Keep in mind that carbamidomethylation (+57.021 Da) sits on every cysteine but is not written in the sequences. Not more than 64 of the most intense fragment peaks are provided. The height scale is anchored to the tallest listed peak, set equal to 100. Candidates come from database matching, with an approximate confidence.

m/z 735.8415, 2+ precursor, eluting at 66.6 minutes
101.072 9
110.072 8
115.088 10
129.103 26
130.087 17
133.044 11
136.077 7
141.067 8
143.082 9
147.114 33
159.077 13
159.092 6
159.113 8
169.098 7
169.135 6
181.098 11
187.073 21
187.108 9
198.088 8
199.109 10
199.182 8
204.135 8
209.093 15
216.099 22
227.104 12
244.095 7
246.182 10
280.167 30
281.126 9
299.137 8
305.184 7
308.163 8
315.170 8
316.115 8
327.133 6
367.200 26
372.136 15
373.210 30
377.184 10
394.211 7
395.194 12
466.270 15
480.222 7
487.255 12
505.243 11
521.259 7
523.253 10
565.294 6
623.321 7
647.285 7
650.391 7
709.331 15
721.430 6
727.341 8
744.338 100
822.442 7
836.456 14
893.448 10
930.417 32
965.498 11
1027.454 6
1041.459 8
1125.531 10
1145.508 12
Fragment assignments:
y1 147.114
y3 373.210
y4 487.255
y5 647.285
y6 744.338
y7 930.417
y9 1145.508
b2 227.104
b6 727.341
y1-18 129.103
y1-17 130.087
y8-17 1041.459
b2-18 209.093
b3-18 308.163
b4-18 395.194
b5-18 523.253
b6-18 709.331
a2 199.109
int. VS-28 159.113
int. VS-18 169.098
int. VS 187.108
int. SQ-18 198.088
int. SQ 216.099
int. VSQ 315.170
int. PCN 372.136
immonium Q 101.072
immonium C(cam) 133.044
immonium W 159.092
Proposed sequence: EPVSQWPCNPEK
Confidence: very strong
Monoisotopic mass: 1469.6609 Da
Precursor error: +5.1 ppm
From protein: Phosphoenolpyruvate carboxykinase [GTP], mitochondrial (PCK2, Q16822)
Location: 223-234

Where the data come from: Origin (species): Homo sapiens. Conditions of this sample: method: Q Exactive, LC-MS/MS. Peptides were fragmented with HCD.